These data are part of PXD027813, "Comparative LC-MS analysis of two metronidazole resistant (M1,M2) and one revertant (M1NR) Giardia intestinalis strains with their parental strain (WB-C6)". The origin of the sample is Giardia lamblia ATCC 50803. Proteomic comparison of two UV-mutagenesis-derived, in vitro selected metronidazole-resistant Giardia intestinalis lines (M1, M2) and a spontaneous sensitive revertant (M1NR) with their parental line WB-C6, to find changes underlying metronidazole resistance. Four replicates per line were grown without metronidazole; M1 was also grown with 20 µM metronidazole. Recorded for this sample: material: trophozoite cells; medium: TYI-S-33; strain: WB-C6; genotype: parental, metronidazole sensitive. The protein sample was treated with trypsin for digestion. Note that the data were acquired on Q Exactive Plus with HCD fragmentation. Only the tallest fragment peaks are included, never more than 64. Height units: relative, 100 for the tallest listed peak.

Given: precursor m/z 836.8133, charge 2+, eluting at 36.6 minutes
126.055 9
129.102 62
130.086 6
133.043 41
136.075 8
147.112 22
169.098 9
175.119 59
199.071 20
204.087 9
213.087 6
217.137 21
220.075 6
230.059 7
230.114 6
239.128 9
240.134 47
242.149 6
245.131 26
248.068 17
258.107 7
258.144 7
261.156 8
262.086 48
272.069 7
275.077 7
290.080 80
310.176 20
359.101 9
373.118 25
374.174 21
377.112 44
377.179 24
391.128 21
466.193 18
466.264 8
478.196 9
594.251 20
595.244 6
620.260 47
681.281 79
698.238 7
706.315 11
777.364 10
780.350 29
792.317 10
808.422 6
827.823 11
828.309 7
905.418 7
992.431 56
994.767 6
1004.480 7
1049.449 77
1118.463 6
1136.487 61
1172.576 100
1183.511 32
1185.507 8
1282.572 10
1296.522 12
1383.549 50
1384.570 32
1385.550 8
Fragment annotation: 133.043 (a1), 175.119 (y1), 213.087 (int PD), 220.075 (int SC[+57.0215]-CO), 230.059 (int SC[+57.0215]-H2O), 248.068 (int SC[+57.0215]), 262.086 (a2), 272.069 (b2-H2O), 290.080 (b2), 359.101 (b3-H2O), 377.112 (b3), 466.193 (y3), 594.251 (y4), 681.281 (y5), 780.350 (y6), 827.823 (precursor-H2O²⁺), 828.309 (precursor-NH3²⁺), 992.431 (y8), 1049.449 (y9), 1118.463 (y10-H2O), 1136.487 (y10), 1296.522 (y11), 1383.549 (y12)
Leading candidate: C[+57.0215]ESC[+57.0215]SGPDVSQC[+57.0215]MR - 0.99
Chemical formula: C61H101N21O26S4
Calculated mass: 1671.6109 Da
Cleavages seen: 10 of 13
Protein's organism: Giardia intestinalis